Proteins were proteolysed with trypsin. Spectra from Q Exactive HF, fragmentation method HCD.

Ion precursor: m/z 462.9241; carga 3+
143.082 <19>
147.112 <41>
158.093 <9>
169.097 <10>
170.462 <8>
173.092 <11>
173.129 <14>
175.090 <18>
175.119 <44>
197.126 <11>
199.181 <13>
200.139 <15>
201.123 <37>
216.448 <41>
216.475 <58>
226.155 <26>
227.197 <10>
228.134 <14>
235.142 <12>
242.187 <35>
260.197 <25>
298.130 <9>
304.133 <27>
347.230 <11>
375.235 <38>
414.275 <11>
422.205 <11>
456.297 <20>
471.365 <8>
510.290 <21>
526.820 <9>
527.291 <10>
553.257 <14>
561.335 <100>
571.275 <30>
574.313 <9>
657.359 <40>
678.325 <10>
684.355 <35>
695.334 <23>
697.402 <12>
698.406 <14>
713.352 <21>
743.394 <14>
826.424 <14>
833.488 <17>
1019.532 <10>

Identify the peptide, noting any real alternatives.
AAPKEESIVSSLR
Confidence: high, 99%
Lower-ranked matches: none

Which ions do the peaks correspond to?
* 175.12 = y1
* 375.24 = y3
* 561.34 = y5
* 1019.53 = y9
* 574.31 = y10^2+
* 143.08 = b2
* 713.35 = b7
* 826.42 = b8
* 158.09 = y1-NH3
* 695.33 = b7-H2O
* 571.28 = int PKEES
* 684.36 = int PKEESI

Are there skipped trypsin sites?
Yes, 1; the enzyme did not cut after K4.

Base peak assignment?
m/z 561.335 represents y5, namely the last 5 residues (VSSLR), charge 1+.

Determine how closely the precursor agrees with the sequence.
We calculate m/z 462.9244, so the error is -0.7 ppm.